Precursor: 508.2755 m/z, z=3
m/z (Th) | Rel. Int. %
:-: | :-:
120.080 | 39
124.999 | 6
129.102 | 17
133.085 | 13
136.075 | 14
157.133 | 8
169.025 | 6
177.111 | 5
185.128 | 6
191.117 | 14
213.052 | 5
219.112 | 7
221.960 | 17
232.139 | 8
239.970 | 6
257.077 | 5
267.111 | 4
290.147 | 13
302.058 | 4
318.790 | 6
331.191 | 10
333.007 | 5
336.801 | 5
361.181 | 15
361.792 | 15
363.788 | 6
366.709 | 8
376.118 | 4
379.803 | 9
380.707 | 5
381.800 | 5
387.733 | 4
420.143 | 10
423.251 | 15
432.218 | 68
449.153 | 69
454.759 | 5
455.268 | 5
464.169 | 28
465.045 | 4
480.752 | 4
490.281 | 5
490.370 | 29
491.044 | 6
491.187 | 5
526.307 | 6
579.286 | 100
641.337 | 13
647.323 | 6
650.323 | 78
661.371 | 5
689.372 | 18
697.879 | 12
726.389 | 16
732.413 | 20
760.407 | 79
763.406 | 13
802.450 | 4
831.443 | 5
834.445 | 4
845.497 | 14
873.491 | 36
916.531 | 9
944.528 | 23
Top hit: AGLGRAYALAFAERG (0.99)
PTMs: none; Monoisotopic mass: 1521.8052 Da; Error: -0.4 ppm; Residues the ladder does not order: G4-R5, R14-G15
What each peak is:
imm(F) 120.080
imm(Y) 136.075
int(AL-CO) 157.133
int(AL) 185.128
int(AF-CO) 191.117
int(AF) 219.112
y2 232.139
y5 2+ 290.147
y3 361.181
b8 2+ 380.707
y4 432.218
b5 455.268
b6 526.307
y5 579.286
y12 2+ 641.337
y6 650.323
b7 689.372
y13 2+ 697.879
y14 2+ 726.389
a8 732.413
b8 760.407
y7 763.406
y8 834.445
a9 845.497
b9 873.491
a10 916.531
b10 944.528

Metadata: The sample analysed here came from Homo sapiens. Sample conditions: material: tumor tissue; clinical group: clear cell renal cell carcinoma; extract: HLA class II peptides (Tü39 and L243 immunoprecipitation). There was no protease digestion in this experiment. The measurements used LTQ Orbitrap as the mass spectrometer and HCD for fragmentation.